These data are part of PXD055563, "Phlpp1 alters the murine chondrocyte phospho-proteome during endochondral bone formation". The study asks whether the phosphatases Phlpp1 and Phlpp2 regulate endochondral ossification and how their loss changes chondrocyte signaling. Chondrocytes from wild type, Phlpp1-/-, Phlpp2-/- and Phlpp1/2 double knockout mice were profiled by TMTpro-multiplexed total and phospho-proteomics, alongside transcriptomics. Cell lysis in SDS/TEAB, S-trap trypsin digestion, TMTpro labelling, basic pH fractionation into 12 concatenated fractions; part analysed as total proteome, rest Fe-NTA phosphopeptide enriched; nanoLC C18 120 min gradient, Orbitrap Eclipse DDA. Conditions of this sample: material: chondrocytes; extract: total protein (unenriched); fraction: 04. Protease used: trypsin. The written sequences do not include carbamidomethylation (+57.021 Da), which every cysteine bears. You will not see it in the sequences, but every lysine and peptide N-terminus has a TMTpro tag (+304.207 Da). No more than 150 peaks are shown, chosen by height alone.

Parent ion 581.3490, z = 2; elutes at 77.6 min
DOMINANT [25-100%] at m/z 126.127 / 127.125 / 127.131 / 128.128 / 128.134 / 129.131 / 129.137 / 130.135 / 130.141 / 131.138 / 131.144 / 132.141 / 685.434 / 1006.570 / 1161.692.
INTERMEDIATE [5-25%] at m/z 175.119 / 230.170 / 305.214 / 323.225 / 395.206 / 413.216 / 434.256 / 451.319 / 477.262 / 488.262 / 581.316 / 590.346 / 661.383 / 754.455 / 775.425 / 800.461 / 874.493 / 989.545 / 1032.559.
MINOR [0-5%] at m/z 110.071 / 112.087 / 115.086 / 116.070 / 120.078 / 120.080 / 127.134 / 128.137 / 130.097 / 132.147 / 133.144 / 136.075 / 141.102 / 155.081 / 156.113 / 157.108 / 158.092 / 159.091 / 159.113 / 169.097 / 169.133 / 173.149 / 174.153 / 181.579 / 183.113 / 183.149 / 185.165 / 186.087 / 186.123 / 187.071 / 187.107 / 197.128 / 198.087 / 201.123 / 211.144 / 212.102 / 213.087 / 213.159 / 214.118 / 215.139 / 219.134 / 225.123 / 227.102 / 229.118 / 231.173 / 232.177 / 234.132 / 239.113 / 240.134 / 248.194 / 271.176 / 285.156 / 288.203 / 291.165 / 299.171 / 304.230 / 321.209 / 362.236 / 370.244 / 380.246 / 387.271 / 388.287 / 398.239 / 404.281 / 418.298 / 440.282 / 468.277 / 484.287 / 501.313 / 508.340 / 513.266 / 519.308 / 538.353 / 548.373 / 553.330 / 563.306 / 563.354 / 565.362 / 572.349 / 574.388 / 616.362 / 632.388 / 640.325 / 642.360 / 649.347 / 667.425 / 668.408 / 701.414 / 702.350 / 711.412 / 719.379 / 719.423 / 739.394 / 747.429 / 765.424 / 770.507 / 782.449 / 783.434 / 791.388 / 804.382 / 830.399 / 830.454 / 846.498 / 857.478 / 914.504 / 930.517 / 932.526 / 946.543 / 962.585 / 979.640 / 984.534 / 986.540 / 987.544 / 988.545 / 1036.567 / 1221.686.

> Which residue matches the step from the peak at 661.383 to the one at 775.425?
Gap: 114.042 | Match: asparagine (N) | Residue mass: 114.043

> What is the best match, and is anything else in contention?
GN[+0.9840]LANVIR
Conf.: 99%

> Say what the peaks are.
y6 685.434, precursor 1161.692, reporter 129.131, reporter 126.127, reporter 130.135, reporter 132.141, reporter 130.141, reporter 131.138, reporter 127.125, reporter 131.144, reporter 128.128, reporter 128.134, reporter 129.137, reporter 127.131, y1 175.119, b5 775.425, b2 477.262, cleaved tag 305.214, y7 800.461, b3 590.346, b4 661.383, b6 874.493, y2-NH3 271.176, internal-LANV 398.239, y5 572.349, y3-NH3 370.244, internal-LAN 299.171, y7-NH3 783.434, y4-NH3 484.287, y6-NH3 668.408, y3 387.271, a6 846.498, y1-NH3 158.092, y2 288.203, y4 501.313, b1 362.236, a5 747.429, internal-ANV 285.156, reporter 132.147, reporter 133.144, imm R-NH3 112.087, y1-H2O 157.108, reporter 128.137, reporter 127.134

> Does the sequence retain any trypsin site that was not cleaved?
None present.

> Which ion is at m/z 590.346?
m/z: 590.346 | Ion: b3 | Description: the first 3 residues (GNL), charge 1+